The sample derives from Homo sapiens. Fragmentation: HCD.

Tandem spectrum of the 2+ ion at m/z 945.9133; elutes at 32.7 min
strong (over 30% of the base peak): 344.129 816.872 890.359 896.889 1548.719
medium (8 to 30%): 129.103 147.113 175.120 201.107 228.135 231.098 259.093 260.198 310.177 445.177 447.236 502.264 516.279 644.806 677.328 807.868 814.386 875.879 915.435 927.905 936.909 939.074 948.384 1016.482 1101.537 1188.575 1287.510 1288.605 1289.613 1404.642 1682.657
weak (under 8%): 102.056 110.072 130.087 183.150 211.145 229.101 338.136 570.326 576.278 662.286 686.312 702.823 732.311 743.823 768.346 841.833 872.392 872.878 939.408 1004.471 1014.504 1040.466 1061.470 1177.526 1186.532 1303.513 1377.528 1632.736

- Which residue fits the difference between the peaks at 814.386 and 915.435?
  Here the gap is 101.049, a match for threonine (T) with its residue mass of 101.048.

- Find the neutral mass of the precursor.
  1889.812 Da [(m/z − 1.00728) × 2].

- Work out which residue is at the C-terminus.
  The residue is lysine (K).

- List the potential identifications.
  EEPMDTSSVTHTEHYK
Confidence in the match: secure, 99%
Alternative assignments: -

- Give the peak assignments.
  a1	102.06
Imm-H	110.07
y1-H2O	129.10
y1-NH3	130.09
y1	147.11
int. PM-CO	201.11
int. PM	229.10
a2	231.10
b2	259.09
y2	310.18
b3-H2O	338.14
int. PMD	344.13
int. PMDT	445.18
y3	447.24
y4	576.28
y5	677.33
y12 2+	702.82
y13 2+	768.35
y14-H2O 2+	807.87
y6	814.39
y14 2+	816.87
y15-H2O 2+	872.39
y15-NH3 2+	872.88
y7	915.44
p-H2O 2+	936.91
y8	1014.50
y9	1101.54
y10	1188.58
y11	1289.61
y12	1404.64
y14	1632.74